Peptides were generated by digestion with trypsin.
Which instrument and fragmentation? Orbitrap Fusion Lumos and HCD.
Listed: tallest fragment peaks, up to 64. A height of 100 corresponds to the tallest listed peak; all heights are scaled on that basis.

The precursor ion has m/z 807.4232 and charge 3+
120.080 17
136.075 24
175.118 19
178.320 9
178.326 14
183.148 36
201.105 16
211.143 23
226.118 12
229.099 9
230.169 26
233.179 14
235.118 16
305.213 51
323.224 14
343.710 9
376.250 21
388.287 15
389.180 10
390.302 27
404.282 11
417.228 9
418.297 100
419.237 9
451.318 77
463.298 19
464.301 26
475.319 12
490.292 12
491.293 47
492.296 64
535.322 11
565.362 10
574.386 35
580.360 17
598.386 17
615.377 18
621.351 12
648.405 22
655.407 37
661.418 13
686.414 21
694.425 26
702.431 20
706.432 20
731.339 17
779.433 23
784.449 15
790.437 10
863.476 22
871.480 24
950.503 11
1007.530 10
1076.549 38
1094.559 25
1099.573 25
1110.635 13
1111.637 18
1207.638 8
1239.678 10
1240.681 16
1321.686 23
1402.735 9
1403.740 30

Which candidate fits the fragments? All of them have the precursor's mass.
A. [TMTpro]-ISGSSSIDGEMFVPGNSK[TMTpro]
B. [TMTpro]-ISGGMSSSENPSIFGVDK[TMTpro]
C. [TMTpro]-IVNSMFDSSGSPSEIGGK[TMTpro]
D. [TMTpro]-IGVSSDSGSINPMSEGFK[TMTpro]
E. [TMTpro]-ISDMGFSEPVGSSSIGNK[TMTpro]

D ([TMTpro]-IGVSSDSGSINPMSEGFK[TMTpro]). b and y ions matched in the spectrum: 2 for A, 3 for B, 3 for C, 16 for D and 3 for E.

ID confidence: 0.99
Peak assignments: 451.318 is y1 +K[TMTpro]; 598.386 is y2 +F; 655.407 is y3 +G; 784.449 is y4 +E; 871.480 is y5 +S; 1099.573 is y7 +PM; 418.297 is b1 +[TMTpro]-I; 475.319 is b2 +G; 574.386 is b3 +V; 661.418 is b4 +S; 863.476 is b6 +SD; 950.503 is b7 +S; 1007.530 is b8 +G; 1094.559 is b9 +S; 1207.638 is b10 +I; 1321.686 is b11 +N; 1076.549 is b9-H2O; 390.302 is a1; 120.080 is F immonium; 305.213 is whole tag